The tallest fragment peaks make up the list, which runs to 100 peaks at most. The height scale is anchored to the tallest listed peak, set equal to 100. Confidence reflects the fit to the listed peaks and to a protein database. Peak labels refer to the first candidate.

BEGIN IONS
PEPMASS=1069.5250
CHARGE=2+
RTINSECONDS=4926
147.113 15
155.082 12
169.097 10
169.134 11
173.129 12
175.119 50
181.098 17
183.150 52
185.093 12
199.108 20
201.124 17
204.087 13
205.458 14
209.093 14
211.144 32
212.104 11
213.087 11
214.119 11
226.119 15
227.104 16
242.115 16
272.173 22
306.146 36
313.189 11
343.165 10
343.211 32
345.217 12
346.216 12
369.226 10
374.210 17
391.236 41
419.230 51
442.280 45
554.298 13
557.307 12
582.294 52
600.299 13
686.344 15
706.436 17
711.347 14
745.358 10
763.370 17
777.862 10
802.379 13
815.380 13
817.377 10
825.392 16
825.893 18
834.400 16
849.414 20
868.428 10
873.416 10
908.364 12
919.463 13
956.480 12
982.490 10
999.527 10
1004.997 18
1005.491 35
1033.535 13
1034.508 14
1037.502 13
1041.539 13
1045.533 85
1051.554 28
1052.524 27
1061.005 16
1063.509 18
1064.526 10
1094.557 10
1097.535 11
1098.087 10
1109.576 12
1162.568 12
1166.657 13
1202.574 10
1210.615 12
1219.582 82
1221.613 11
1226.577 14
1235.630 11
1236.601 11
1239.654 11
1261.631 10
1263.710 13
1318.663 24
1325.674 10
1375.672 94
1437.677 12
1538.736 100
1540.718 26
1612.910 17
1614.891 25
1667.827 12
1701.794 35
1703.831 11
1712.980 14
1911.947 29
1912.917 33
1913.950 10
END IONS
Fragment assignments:
mz,ion
169.097,internal-PA
175.119,y1
183.150,internal-PL-CO
199.108,a2
209.093,b2-H2O
211.144,internal-PL
227.104,b2
306.146,b3-H2O
343.211,y3
374.210,internal-PLY
419.230,b4-H2O
442.280,y4
557.307,y5
582.294,b5-H2O
600.299,b5
686.344,y6
745.358,b6-H2O
763.370,b6
802.379,b7-H2O
849.414,y7
919.463,b8
956.480,y16++
1004.997,y17++
1005.491,y17++ isotope
1045.533,y9
1061.005,prec-NH3++
1202.574,y10-NH3
1219.582,y10
1318.663,y11
1375.672,y12
1538.736,y13
1701.794,y14
1911.947,y16
Top candidate: EPPLYYGVC(pam)PVYEDVPAR
How sure: 90%
Monoisotopic mass: 2137.0190 Da
Matched intensity: 53%
Backbone bonds with an ion: 14 of 17
Protein's organism: Homo sapiens

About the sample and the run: The sample derives from Homo sapiens. Experimental condition: material: anti-Flag immunoprecipitate from whole-cell lysate; extract: Flag affinity pull-down, SDS-PAGE gel bands. Protein cleavage by trypsin. The fragmentation method was HCD, and the measurements were made on Q Exactive HF.